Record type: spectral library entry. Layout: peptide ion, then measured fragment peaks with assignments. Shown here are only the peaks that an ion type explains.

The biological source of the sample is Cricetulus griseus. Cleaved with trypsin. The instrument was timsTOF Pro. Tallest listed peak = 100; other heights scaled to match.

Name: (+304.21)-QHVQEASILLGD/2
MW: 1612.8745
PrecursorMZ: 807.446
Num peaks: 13
110.073 36 H immonium
365.190 3 int HVQ
433.273 9 b1
570.332 9 b2
669.400 12 b3
797.456 10 b4
926.504 33 b5
997.540 48 b6
1066.571 100 b7-H2O
1084.576 79 b7
1169.666 26 a8
1197.640 16 b8
1310.724 19 b9
Estimated confidence: confident

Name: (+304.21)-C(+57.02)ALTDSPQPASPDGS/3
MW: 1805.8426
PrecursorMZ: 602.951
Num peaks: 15
106.050 23 y1
297.153 8 int QPA
375.148 30 y4
444.170 9 y5-H2O
462.183 10 y5
465.245 62 b1
508.283 16 a2
536.281 100 b2
621.377 11 a3
649.367 68 b3
750.419 45 b4
865.444 50 b5
924.478 8 a6
934.456 13 b6-H2O
952.471 27 b6
Estimated confidence: confident